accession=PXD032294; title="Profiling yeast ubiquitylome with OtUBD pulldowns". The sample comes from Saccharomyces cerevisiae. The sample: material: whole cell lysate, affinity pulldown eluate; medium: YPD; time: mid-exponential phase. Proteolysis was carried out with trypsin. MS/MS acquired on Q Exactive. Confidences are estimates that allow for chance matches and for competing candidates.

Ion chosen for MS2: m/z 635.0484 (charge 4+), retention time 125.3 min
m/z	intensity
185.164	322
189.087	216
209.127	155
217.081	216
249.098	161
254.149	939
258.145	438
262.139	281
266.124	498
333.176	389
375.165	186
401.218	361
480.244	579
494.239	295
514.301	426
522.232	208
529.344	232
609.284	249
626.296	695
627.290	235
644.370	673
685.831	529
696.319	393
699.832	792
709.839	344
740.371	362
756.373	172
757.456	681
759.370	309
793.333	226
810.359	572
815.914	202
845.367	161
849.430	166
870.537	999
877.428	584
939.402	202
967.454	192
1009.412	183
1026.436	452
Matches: {"HQVDFIHPGYGFLSENSEFADK": 0.99}
Theoretical neutral mass: 2536.1659 Da
Cleavages seen: 14 of 21
Residues whose order the peaks leave open: H1-Q2, V3-F5, P8-G11, D21-K22
Annotation:
189.087: internal SE-CO
217.081: internal SE
249.098: b2-NH3
262.139: y2
266.124: b2
333.176: y3
375.165: internal PGYG
480.244: y4
522.232: internal PGYGF
609.284: y5
626.296: b11 2+
627.290: b5
696.319: y6
699.832: b12 2+
740.371: b6
756.373: b13 2+
793.333: y7-NH3
810.359: y7
849.430: a7
877.428: b7
939.402: y8
1009.412: y9-NH3
1026.436: y9